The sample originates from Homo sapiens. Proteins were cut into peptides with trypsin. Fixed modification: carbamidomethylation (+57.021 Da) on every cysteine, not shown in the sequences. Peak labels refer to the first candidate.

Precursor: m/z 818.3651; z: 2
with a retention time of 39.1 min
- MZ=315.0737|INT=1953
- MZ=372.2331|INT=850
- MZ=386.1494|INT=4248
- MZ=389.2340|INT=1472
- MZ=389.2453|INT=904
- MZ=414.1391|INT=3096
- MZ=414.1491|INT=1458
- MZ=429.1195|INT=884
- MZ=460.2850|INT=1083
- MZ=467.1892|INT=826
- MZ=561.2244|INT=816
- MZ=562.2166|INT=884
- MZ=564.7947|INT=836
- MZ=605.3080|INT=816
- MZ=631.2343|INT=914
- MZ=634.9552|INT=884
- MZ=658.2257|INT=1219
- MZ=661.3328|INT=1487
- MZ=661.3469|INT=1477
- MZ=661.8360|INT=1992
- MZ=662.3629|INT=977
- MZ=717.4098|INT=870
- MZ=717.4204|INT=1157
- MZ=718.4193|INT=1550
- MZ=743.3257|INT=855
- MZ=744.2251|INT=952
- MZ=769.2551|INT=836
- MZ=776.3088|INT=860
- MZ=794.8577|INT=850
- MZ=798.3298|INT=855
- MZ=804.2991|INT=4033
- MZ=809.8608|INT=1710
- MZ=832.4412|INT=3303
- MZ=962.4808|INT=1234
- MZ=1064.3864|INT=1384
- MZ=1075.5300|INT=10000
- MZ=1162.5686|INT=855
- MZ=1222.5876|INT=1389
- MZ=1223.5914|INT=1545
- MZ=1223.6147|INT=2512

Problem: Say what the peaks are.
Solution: 389.2340: y3 | 460.2850: y4 | 717.4098: y7 | 832.4412: y8 | 1075.5300: y10 | 1222.5876: y11 | 661.3328: y12(2+) | 315.0737: b2 | 414.1391: b3 | 804.2991: b6 | 658.2257: b5-17 | 386.1494: a3 | 809.8608: precursor-17(2+) | 661.8360: y12(2+) isotope | 1223.5914: y11 isotope

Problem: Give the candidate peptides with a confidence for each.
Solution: Y[Phospho]AVFNEDGSLAELK (90%)